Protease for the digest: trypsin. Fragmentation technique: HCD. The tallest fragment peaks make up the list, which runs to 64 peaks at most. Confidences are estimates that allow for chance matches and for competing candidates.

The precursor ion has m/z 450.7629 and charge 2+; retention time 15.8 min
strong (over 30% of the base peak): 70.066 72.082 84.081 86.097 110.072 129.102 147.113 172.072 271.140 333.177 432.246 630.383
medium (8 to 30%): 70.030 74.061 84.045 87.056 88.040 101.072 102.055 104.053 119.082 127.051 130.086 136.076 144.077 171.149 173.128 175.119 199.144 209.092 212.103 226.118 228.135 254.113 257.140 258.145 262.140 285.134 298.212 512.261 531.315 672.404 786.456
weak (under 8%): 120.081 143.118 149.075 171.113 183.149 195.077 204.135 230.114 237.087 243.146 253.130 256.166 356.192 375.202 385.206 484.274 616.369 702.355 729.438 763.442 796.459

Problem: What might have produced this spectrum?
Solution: NGVVVVADK, almost certain, 99%

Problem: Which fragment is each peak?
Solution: imm. V = 72.082, imm. K-NH3 = 84.081, a1 = 87.056, imm. D = 88.040, y1-H2O = 129.102, y1-NH3 = 130.086, internal VA-CO = 143.118, a2 = 144.077, y1 = 147.113, internal VA = 171.113, internal VV-CO = 171.149, b2 = 172.072, internal VV = 199.144, a3 = 243.146, b3-H2O = 253.130, b3-NH3 = 254.113, internal GVV = 256.166, y2 = 262.140, b3 = 271.140, internal VVV = 298.212, y3 = 333.177, internal VVAD = 385.206, y4 = 432.246, y5 = 531.315, y6 = 630.383

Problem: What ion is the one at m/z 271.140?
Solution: m/z 271.140 is b3: the first 3 residues (NGV), charge 1+.